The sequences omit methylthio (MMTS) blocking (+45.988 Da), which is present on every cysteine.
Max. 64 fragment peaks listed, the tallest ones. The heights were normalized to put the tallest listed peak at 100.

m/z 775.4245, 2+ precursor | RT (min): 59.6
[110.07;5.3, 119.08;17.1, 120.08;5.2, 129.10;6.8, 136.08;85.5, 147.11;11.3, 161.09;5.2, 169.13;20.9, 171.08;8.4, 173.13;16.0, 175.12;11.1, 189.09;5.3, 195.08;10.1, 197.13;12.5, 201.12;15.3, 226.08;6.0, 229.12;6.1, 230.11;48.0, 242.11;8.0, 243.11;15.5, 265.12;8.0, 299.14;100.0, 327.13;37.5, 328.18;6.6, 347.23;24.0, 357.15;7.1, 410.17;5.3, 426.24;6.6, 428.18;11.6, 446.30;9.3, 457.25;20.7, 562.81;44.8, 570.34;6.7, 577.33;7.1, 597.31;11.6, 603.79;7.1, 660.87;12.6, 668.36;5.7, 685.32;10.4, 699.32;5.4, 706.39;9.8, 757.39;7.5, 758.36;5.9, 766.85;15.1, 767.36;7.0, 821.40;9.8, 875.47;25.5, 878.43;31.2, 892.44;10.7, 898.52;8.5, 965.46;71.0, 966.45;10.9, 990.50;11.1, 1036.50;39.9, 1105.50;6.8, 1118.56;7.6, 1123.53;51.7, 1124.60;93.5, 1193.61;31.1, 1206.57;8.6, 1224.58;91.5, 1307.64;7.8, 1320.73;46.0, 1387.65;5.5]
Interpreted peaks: 175.12 = y1 +R; 457.25 = y4 +PGQ; 570.34 = y5 +L; 898.52 = y8 +SQL; 1124.60 = y10 +PE; 562.81 = y10^2+; 1320.73 = y12 +PV; 660.87 = y12^2+; 230.11 = b2 +TQ; 426.24 = b4 +PV; 668.36 = internal PESQLL
Sequences that fit:
  TQPVPESQLLPGQR, good, 90%
Formula: C67H112N20O22 | Precursor error: +5.4 ppm | Share of listed intensity explained: 24% | Cleavages seen: 6 of 13 | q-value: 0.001 | Protein match: Isoform LYN B of Tyrosine-protein kinase Lyn (Lyn, Q07014-2) | Species: Rattus norvegicus | Residues whose order the peaks leave open: T1-Q2, P3-V4, P5-E6, S7-L9, P11-Q13
Likely interfering peptide: YYTSASGDEMVSLK, charge 2, m/z 775.86; its peaks: 147.11 = y1; 327.13 = b2; 347.23 = y3; 428.18 = b3; 446.30 = y4; 577.33 = y5; 878.43 = y8; 965.46 = y9; 1036.50 = y10; 1123.53 = y11; 1224.58 = y12; 1387.65 = y13

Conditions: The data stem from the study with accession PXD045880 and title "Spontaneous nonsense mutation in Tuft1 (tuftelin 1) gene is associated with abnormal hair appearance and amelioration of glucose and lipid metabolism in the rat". The analysed material came from Rattus norvegicus. The study asks how a spontaneous nonsense mutation in the Tuft1 gene, found in the BXH6 recombinant inbred rat strain, affects glucose and lipid metabolism. Liver proteomes of four wild-type and four Tuft1 mutant BXH6 rats were compared by label-free DDA proteomics. Proteolytic enzyme: trypsin. Data were collected with HCD fragmentation on Orbitrap Exploris 480.